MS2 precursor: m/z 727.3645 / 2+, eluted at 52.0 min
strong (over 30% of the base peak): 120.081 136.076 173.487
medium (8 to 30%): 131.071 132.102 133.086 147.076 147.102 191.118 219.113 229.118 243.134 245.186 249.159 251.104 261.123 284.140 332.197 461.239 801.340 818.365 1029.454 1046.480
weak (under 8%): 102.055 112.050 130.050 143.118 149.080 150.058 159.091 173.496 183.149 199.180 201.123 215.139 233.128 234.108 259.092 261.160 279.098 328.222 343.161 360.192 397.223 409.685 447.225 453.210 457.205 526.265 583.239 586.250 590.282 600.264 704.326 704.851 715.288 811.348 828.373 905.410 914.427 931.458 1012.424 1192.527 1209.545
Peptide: AFLEENNLDYII
How sure: firm, 99%
Mods: none | Mass error: +0.5 ppm | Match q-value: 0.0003 | Protein match: Serine/threonine-protein phosphatase 5 (PPP5C, P53041) | Location: 413-424 | Species: Homo sapiens
Peak identities:
ion	m/z
imm. E	102.055
imm. F	120.081
y1	132.102
imm. Y	136.076
a2	191.118
LD-CO internal	201.123
LE-CO internal	215.139
b2	219.113
LD internal	229.118
LE internal	243.134
y2	245.186
DY-CO internal	251.104
EE internal	259.092
FL internal	261.160
DY internal	279.098
b3	332.197
NLD internal	343.161
NNLD internal	457.205
b4	461.239
b5	590.282
b6	704.326
b7-NH3	801.340
b7	818.365
b8-NH3	914.427
b8	931.458
b9-NH3	1029.454
b9	1046.480
b10-NH3	1192.527
b10	1209.545

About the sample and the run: The material is from Homo sapiens. Sample conditions: strain: SH-SY5Y; material: conditioned culture medium (secretome); genotype: wild type; medium: serum-free RPMI. Protease used: trypsin. Run on Orbitrap Fusion, fragmented with HCD.